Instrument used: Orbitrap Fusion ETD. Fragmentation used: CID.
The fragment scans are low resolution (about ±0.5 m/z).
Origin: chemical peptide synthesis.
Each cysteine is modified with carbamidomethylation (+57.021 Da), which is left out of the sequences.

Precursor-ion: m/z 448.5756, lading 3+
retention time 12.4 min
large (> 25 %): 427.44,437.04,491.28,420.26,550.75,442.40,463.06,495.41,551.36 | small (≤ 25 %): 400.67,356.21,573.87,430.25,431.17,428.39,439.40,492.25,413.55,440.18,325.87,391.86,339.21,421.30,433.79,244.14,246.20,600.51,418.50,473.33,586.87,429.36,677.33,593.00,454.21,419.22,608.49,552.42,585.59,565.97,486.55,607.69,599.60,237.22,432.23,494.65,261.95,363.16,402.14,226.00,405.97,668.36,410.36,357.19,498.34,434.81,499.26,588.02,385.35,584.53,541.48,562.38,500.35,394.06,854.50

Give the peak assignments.
y3 at 363.16, y4 at 420.26, y5 at 491.28, y5^2 at 246.20, y6 at 562.38, y12^2 at 608.49, b3 at 356.21, b6 at 668.36, b7^2 at 391.86, b8^2 at 427.44, b9^2 at 463.06, y2-H2O at 244.14, y5-H2O at 473.33, b6-H2O^2 at 325.87, b3 iso1 at 357.19, y4 iso1 at 421.30, y5 iso1 at 492.25

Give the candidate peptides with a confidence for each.
KLNPSQNAAGTSR (almost certain, 99%)

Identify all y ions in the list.
y3, y4, y5, y6 and y12.

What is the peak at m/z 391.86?
m/z 391.86, ion b7^2, the first 7 residues (KLNPSQN), charge 2+.

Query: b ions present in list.
b3, b6, b7, b8 and b9.